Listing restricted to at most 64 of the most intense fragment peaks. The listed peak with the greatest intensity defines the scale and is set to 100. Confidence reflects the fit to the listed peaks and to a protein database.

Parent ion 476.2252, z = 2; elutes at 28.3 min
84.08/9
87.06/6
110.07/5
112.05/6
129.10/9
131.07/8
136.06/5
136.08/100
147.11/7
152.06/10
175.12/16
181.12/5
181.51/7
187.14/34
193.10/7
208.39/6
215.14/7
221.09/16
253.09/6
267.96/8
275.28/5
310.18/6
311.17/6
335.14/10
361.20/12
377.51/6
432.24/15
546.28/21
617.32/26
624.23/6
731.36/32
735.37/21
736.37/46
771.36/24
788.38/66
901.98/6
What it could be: {"YGNANAWR": 0.99}
Modified residues: none | Calculated monoisotopic mass: 950.4359 Da | Cleavages seen: 7 of 7 | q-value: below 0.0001 | Protein's organism: Homo sapiens | Residues the ladder does not order: none
Ions assigned:
m/z 87.06: immonium N
m/z 136.08: immonium Y
m/z 175.12: y1
m/z 193.10: a2
m/z 221.09: b2
m/z 335.14: b3
m/z 361.20: y2
m/z 432.24: y3
m/z 546.28: y4
m/z 617.32: y5
m/z 731.36: y6
m/z 771.36: y7-NH3
m/z 788.38: y7

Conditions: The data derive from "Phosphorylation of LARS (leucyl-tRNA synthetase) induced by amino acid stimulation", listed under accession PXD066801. The sample was taken from Homo sapiens. Conditions of this sample: strain: HEK293T; material: cells; genotype: overexpression of FLAG-tagged LARS; extract: anti-FLAG affinity purification, in-gel digest of LARS band. Proteolytic enzyme: trypsin. The instrument in this experiment was Orbitrap Eclipse.